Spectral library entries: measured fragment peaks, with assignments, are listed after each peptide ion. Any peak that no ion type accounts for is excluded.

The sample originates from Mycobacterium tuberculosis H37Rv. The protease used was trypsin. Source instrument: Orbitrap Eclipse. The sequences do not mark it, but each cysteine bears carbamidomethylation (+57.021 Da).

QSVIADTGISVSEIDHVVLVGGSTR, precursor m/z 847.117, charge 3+
110.07  46 [imm(H)]
175.12  43 [y1]
185.16  80 [int(VI-28)]
198.09  29 [b2-18]
199.07  21 [b2-17]
213.16  84 [int(VI)]
216.10  42 [b2]
297.15  73 [b3-18]
312.23  19 [int(VVL)]
315.16  64 [b3]
410.24  19 [b4-18]
411.22  19 [b4-17]
477.24  82 [y5]
576.31  48 [y6]
689.39  73 [y7]
691.37  17 [y13^2]
788.46  100 [y8]
819.42  24 [y16-17^2]
827.94  30 [y16^2]
887.52  50 [y9]
912.99  27 [y18^2]
1012.50  25 [y20-17^2]
1024.58  88 [y10]
1056.54  17 [y21^2]
1139.61  64 [y11]
1252.69  31 [y12]
1468.76  44 [y14]
Confidence in the match: confident, 99%